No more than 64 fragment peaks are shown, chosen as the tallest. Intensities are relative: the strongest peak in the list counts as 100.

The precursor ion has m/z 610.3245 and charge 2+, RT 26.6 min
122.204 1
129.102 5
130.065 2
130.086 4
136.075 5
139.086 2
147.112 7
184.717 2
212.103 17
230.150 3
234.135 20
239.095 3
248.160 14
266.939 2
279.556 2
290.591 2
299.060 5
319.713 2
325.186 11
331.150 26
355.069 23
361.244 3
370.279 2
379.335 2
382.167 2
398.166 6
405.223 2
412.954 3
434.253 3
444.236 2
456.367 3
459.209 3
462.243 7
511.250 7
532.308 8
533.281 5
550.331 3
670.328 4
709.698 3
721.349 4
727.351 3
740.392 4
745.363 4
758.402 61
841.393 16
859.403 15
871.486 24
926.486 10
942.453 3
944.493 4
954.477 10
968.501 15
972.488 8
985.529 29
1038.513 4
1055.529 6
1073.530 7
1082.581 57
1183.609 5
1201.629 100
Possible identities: {"HPNLPEGNLTK": "confident, 99%"}
Theoretical neutral mass: 1218.6357 Da
Share of listed intensity explained: 64%
Backbone bonds with an ion: 9 of 10
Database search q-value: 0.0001
Observed mass: 1218.634 Da
Residues the ladder does not order: P5-E6
Peak annotations: 129.102: y1-H2O, 130.086: y1-NH3, 147.112: y1, 212.103: PN internal, 230.150: y2-H2O, 248.160: y2, 325.186: PNL internal, 331.150: b3-H2O, 361.244: y3, 398.166: PEGN internal, 434.253: a4, 444.236: b4-H2O, 462.243: b4, 511.250: PEGNL internal, 532.308: y5, 533.281: y10-NH3²⁺, 670.328: b6-H2O, 727.351: b7-H2O, 740.392: y7-H2O, 745.363: b7, 758.402: y7, 841.393: b8-H2O, 859.403: b8, 871.486: y8, 944.493: a9, 954.477: b9-H2O, 968.501: y9-NH3, 972.488: b9, 985.529: y9, 1055.529: b10-H2O, 1073.530: b10, 1082.581: y10

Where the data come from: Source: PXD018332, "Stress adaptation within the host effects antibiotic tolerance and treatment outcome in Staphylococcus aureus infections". Sample from Staphylococcus aureus. The study asks how host-mediated stress (acidic pH, neutrophils, murine abscesses) and antibiotic treatment promote antibiotic-tolerant persisters in Staphylococcus aureus. Proteomics of insoluble protein fractions was used to link protein aggregation with dormancy and regrowth. Experimental condition: extract: insoluble protein fraction, trypsin digest. The protease used was trypsin. Instrument for these spectra: Q Exactive.